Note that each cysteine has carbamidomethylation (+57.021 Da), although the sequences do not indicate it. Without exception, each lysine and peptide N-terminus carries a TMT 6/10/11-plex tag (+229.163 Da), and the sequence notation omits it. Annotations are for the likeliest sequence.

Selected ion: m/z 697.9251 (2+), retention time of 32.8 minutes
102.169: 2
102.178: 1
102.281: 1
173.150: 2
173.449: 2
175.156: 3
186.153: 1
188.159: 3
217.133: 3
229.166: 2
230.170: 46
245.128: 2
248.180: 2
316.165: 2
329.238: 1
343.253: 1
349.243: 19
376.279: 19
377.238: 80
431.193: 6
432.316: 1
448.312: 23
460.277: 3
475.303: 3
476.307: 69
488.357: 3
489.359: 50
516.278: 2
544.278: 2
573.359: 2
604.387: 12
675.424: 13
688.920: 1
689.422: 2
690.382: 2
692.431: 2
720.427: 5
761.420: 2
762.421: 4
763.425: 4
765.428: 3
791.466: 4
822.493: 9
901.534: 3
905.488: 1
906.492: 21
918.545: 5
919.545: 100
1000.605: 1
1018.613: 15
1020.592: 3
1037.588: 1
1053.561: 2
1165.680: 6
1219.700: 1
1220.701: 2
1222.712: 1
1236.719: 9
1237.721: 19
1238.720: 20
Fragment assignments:
376.28 → y1 +K
489.36 → y2 +L
604.39 → y3 +D
675.42 → y4 +A
822.49 → y5 +F
919.55 → y6 +P
460.28 → y6++
1018.61 → y7 +V
377.24 → b1 +F
476.31 → b2 +V
573.36 → b3 +P
720.43 → b4 +F
791.47 → b5 +A
906.49 → b6 +D
901.53 → y6-H2O
1000.61 → y7-H2O
349.24 → a1
448.31 → a2
692.43 → a4
688.92 → p-H2O++
217.13 → int PF-CO
245.13 → int PF
316.17 → int PFA
431.19 → int PFAD
544.28 → int PFADL
230.17 → intact tag
Peptide: FVPFADLK
Reliability: 0.99
PTMs: only the fixed ones
Elemental formula: C63[13C]8H109N11[15N]2O15
Calculated monoisotopic mass: 1393.8375 Da
Error: -1.3 ppm
Share of listed intensity explained: 81%
Neutral mass: 1393.836 Da
Order taken from the database: none

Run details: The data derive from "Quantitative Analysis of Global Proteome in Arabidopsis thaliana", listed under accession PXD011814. Material from Arabidopsis thaliana was analysed. Recorded for this sample: material: seedling. The protease used was trypsin. How were the spectra acquired? On Q Exactive, using HCD.